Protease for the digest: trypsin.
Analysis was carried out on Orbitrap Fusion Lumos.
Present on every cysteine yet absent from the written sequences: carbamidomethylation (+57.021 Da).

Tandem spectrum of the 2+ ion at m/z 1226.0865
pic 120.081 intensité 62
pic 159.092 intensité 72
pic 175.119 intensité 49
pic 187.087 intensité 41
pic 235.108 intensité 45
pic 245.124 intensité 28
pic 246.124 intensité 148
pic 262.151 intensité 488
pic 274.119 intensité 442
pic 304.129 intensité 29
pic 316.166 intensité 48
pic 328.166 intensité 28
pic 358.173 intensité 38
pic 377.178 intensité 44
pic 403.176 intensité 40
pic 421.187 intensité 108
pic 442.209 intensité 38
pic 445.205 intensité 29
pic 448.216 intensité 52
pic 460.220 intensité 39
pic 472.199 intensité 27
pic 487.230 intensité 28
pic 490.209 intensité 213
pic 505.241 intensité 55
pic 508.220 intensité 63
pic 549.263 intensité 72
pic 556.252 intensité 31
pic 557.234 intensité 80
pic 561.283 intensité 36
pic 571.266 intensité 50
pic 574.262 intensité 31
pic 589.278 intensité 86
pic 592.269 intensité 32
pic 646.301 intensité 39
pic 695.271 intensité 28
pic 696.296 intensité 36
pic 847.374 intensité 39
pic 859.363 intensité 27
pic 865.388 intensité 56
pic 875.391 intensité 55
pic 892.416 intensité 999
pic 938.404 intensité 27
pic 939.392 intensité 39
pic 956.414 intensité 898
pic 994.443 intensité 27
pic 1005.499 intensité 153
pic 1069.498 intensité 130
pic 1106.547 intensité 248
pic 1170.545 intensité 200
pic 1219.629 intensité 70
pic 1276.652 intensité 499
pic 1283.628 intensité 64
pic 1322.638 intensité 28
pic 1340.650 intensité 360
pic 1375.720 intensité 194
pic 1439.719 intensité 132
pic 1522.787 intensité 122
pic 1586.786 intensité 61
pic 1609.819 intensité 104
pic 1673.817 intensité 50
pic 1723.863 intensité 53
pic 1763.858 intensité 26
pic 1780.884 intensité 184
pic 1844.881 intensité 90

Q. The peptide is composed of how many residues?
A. 22 amino acid residues.

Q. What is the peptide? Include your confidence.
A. SWFSVGNSFVGLTIPYM(ox)TADSR (0.99)

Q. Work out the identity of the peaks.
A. {"immonium F": 120.081, "immonium W": 159.092, "y1": 175.119, "internal FS": 235.108, "y2-NH3": 245.124, "a2": 246.124, "y2": 262.151, "b2": 274.119, "internal SVGN": 358.173, "y3": 377.178, "b3-H2O": 403.176, "b3": 421.187, "y4": 448.216, "b4-H2O": 490.209, "b4": 508.220, "y5": 549.263, "b5-H2O": 589.278, "b6-H2O": 646.301, "internal PYM(ox)TAD": 695.271, "y6": 696.296, "b8-H2O": 847.374, "y7": 859.363, "b8": 865.388, "y8-CH4SO": 892.416, "y8-H2O": 938.404, "y8-NH3": 939.392, "y8": 956.414, "b9-H2O": 994.443, "y9-CH4SO": 1005.499, "y9": 1069.498, "y10-CH4SO": 1106.547, "y10": 1170.545, "y11-CH4SO": 1219.629, "y12-CH4SO": 1276.652, "y11": 1283.628, "y12-H2O": 1322.638, "y12": 1340.650, "y13-CH4SO": 1375.720, "y13": 1439.719, "y14-CH4SO": 1522.787, "y14": 1586.786, "y15-CH4SO": 1609.819, "y15": 1673.817, "y16-CH4SO": 1723.863, "y17-CH4SO": 1780.884, "y17": 1844.881}

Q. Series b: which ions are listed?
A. b2, b3, b4 and b8.

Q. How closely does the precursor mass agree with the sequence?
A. Against the calculated m/z of 1226.0861, the error is +0.3 ppm.